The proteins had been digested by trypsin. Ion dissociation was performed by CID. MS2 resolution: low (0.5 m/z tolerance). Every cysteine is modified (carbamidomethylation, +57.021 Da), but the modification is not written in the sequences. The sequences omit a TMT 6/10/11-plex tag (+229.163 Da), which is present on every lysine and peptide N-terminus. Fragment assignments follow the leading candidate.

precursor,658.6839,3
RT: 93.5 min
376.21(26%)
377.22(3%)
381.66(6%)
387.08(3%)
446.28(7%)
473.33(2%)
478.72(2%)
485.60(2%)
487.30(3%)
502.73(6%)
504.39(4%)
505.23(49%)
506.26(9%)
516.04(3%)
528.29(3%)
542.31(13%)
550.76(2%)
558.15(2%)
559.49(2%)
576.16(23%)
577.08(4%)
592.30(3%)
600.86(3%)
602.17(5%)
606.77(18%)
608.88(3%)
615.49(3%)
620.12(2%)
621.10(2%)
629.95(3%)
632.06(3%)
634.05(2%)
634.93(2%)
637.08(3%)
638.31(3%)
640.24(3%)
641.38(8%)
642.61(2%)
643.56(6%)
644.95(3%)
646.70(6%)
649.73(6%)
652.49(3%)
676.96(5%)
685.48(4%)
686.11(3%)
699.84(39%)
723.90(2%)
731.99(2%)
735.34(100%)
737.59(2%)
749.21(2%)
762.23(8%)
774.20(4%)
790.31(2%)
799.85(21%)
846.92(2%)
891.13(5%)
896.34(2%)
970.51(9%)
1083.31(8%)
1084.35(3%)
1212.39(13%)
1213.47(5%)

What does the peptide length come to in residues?
The peptide is 12 residues long.

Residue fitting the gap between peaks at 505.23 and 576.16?
It works out to 70.93, which fits alanine (A) (residue mass 71.04).

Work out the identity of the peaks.
735.34: b(10) 2+
505.23: y(2)
699.84: b(9) 2+
376.21: y(1)
576.16: y(3)
799.85: b(11) 2+
606.77: b(8) 2+
542.31: b(7) 2+
1212.39: b(8)
970.51: b(6)
506.26: y(2) isotope
1083.31: b(7)
762.23: y(4)
502.73: y(6) 2+
1213.47: b(8) isotope
577.08: y(3) isotope
774.20: b(4)
1084.35: b(7) isotope
600.86: y(8) 2+
377.22: y(1) isotope
558.15: y(3)-H2O

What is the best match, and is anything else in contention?
NEWDPVIEWAEK (99%)

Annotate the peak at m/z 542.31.
At m/z 542.31 the ion is b(7) 2+, which denotes the first 7 residues (NEWDPVI), charge 2+.